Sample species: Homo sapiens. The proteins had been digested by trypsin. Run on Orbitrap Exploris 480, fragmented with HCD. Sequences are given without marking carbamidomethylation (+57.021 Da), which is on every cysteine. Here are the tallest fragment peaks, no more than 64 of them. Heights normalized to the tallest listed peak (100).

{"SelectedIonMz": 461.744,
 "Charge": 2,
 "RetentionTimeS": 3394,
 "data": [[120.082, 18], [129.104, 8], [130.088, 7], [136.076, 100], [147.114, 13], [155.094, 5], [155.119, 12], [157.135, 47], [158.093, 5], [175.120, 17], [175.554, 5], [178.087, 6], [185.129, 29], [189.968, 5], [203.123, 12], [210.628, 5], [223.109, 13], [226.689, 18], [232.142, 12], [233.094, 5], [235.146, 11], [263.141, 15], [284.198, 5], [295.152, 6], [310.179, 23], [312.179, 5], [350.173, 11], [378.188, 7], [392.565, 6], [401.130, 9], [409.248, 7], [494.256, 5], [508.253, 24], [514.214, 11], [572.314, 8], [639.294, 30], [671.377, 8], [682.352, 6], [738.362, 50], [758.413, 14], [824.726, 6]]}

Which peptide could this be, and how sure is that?
AIVMFEGR
How sure: firm

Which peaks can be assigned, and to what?
immonium F	120.082
a2	157.135
y1-NH3	158.093
y1	175.120
b2	185.129
y2	232.142
b3	284.198
int. VMF	378.188
y4	508.253
y5	639.294
y6	738.362

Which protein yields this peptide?
Histone-lysine N-methyltransferase, H3 lysine-36 specific (NSD1, Q96L73), residues 382 to 389.

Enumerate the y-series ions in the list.
y1, y2, y4, y5 and y6.

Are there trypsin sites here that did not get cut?
Missed cleavages: none.

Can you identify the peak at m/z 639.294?
The peak at m/z 639.294 is the ion y5, which here means the last 5 residues (MFEGR), charge 1+.